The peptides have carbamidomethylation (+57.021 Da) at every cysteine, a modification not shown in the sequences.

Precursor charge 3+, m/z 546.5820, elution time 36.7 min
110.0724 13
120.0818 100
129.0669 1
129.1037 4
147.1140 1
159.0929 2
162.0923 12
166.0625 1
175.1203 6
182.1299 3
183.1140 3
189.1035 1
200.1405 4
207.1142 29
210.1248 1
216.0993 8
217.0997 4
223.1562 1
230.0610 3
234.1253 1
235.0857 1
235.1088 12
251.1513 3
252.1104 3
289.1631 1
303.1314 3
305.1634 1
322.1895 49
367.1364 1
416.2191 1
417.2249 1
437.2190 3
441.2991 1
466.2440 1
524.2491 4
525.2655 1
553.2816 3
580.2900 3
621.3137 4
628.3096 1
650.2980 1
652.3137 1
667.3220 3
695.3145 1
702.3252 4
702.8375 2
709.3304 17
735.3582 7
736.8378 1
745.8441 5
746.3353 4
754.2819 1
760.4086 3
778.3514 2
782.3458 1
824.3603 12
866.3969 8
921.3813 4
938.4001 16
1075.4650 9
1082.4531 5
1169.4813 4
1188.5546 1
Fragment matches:
175.1203,y1
322.1895,y2
437.2190,y3
524.2491,y4
652.3137,y5
709.3304,y6
824.3603,y7
938.4001,y8
1075.4650,y9
1188.5546,y10
702.3252,y12(2+)
745.8441,y13(2+)
235.1088,b2
305.1634,y2-NH3
921.3813,y8-NH3
650.2980,y11-NH3(2+)
736.8378,y13-H2O(2+)
217.0997,b2-H2O
207.1142,a2
216.0993,internal SQ
223.1562,internal IH-CO
251.1513,internal IH
252.1104,internal HN
303.1314,internal SSQ
367.1364,internal HNN[Deamidated]
416.2191,internal SSQI
466.2440,internal SQIH
110.0724,imm. H
120.0818,imm. F
What it could be:
- FSSQIHNN[Deamidated]GQSDFR 0.99
Mods: deamidation on N8; Explained intensity: 77%; Cleavages seen: 12 of 13; Organism: Homo sapiens; Observed mass: 1636.724 Da

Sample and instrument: Organism(s): Homo sapiens. Proteins were proteolysed with trypsin. Note that fragmentation was by HCD.